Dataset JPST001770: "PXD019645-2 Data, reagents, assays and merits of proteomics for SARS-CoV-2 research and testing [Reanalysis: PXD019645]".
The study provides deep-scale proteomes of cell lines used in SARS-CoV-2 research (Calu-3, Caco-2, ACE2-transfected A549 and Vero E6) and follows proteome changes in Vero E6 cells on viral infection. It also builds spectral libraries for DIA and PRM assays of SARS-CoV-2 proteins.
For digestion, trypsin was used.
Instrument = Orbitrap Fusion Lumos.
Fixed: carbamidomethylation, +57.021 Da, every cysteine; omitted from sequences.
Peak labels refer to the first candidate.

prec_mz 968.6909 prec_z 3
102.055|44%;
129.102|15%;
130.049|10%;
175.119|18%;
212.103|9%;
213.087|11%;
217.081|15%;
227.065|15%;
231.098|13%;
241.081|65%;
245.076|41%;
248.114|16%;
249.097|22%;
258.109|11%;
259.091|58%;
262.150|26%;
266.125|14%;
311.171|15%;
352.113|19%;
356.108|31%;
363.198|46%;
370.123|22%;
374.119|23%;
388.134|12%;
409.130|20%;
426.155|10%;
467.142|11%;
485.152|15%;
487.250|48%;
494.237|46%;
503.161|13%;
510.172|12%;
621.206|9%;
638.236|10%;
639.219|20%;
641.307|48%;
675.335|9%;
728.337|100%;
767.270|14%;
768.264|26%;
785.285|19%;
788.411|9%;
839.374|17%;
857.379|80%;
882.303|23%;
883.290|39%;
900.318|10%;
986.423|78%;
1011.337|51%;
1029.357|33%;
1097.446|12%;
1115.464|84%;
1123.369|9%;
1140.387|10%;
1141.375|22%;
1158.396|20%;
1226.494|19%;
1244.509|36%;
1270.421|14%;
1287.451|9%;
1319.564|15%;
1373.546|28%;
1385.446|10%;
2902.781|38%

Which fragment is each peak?
m/z 102.055: imm(E)
m/z 175.119: y1
m/z 213.087: internal TE-H2O
m/z 217.081: internal ES
m/z 227.065: internal ED-H2O
m/z 231.098: internal TE
m/z 241.081: internal EE-H2O
m/z 245.076: internal ED
m/z 248.114: b2-H2O
m/z 249.097: b2-NH3
m/z 259.091: internal EE
m/z 262.150: y2
m/z 266.125: b2
m/z 356.108: internal EED-H2O
m/z 363.198: y3
m/z 370.123: internal EEE-H2O
m/z 374.119: internal EED
m/z 388.134: internal EEE
m/z 409.130: b3-NH3
m/z 426.155: b3
m/z 494.237: y4
m/z 503.161: internal EEDE
m/z 510.172: b4-NH3
m/z 638.236: b5-H2O
m/z 639.219: b5-NH3
m/z 641.307: y5
m/z 728.337: y6
m/z 767.270: b6-H2O
m/z 768.264: b6-NH3
m/z 785.285: b6
m/z 839.374: y7-H2O
m/z 857.379: y7
m/z 882.303: b7-H2O
m/z 883.290: b7-NH3
m/z 900.318: b7
m/z 986.423: y8
m/z 1011.337: b8-H2O
m/z 1029.357: b8
m/z 1097.446: y9-H2O
m/z 1115.464: y9
m/z 1123.369: b18-H2O^2
m/z 1140.387: b9-H2O
m/z 1141.375: b9-NH3
m/z 1158.396: b9
m/z 1226.494: y10-H2O
m/z 1244.509: y10
m/z 1270.421: b10-NH3
m/z 1287.451: b10
m/z 1373.546: y11
m/z 1385.446: b11-NH3

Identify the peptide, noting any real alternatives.
QHCTEEDEEEDEEEEEESFMTSR - firm

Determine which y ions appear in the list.
y1, y2, y3, y4, y5, y6, y7, y8, y9, y10 and y11.